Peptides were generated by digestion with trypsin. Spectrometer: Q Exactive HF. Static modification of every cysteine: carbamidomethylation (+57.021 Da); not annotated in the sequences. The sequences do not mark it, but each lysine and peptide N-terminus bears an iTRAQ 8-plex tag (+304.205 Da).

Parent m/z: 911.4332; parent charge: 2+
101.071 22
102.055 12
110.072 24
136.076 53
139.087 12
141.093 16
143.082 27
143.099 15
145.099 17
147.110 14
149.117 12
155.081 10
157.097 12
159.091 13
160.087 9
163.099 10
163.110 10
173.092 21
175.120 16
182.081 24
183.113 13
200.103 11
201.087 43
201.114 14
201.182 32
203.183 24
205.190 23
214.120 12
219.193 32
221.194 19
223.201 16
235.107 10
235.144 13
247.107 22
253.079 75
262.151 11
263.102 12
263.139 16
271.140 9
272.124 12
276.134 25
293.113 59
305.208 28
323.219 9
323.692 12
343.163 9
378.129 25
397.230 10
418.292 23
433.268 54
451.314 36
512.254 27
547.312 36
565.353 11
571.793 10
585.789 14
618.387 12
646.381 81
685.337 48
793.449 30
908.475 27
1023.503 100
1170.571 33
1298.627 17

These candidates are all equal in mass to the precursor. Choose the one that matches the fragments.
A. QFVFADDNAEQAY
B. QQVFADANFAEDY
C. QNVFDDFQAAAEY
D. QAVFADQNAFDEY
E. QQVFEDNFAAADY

QNVFDDFQAAAEY, candidate C.

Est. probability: 0.99
Identified fragments:
- imm(Q), 101.07
- imm(E), 102.06
- imm(Y), 136.08
- y1, 182.08
- internal-AAA, 214.12
- internal-QAA, 271.14
- internal-AAE, 272.12
- y2-H2O, 293.11
- internal-AAAE, 343.16
- internal-FDD, 378.13
- b1, 433.27
- b2, 547.31
- a3, 618.39
- b3, 646.38
- b4, 793.45
- b5, 908.48
- b6, 1023.50
- b7, 1170.57
- b8, 1298.63